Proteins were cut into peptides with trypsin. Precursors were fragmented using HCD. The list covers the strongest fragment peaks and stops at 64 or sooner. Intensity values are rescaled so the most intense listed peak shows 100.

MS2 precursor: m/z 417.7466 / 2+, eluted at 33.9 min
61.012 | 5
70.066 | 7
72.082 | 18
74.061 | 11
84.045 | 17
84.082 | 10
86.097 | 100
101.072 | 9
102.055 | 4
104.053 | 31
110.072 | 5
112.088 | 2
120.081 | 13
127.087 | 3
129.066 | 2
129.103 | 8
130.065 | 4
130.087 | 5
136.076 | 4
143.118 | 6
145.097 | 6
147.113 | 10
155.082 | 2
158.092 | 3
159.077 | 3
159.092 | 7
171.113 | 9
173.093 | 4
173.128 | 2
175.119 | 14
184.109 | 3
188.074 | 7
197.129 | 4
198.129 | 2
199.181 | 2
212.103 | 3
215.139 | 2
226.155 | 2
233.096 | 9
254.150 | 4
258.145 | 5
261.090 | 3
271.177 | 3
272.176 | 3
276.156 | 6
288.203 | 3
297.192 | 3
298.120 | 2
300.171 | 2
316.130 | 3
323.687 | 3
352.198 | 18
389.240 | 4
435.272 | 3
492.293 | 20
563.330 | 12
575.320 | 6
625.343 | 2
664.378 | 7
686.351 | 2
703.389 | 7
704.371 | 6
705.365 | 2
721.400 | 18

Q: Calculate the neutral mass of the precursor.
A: 833.479 Da, from (m/z − 1.00728) × 2.

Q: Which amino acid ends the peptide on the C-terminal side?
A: Arginine (R)

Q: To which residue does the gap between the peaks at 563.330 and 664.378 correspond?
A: Observed difference: 101.048. Matching residue: threonine (T). Residue mass: 101.048.

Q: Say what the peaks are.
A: 175.119 -> y1 +R, 288.203 -> y2 +L, 435.272 -> y3 +F, 492.293 -> y4 +G, 563.330 -> y5 +A, 664.378 -> y6 +T, 721.400 -> y7 +G, 171.113 -> b2 +LG, 158.092 -> y1-17, 271.177 -> y2-17, 323.687 -> y6-18^2+, 703.389 -> y7-18, 704.371 -> y7-17, 352.198 -> y7-18^2+, 254.150 -> b3-18, 143.118 -> a2, 101.072 -> int(AG-28), 129.066 -> int(AG), 145.097 -> int(TA-28), 155.082 -> int(TA-18), 159.077 -> int(GT), 173.093 -> int(TA), 74.061 -> Imm-T, 86.097 -> Imm-L/I, 112.088 -> Imm-R-17, 120.081 -> Imm-F

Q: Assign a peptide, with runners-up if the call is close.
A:
  LGTAGFLR [99%]

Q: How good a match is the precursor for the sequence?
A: The mass error is +3.2 ppm, as the calculated m/z is 417.7452.

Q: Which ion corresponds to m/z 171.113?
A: For m/z 171.113, the assignment is b2: the first 2 residues (LG), charge 1+.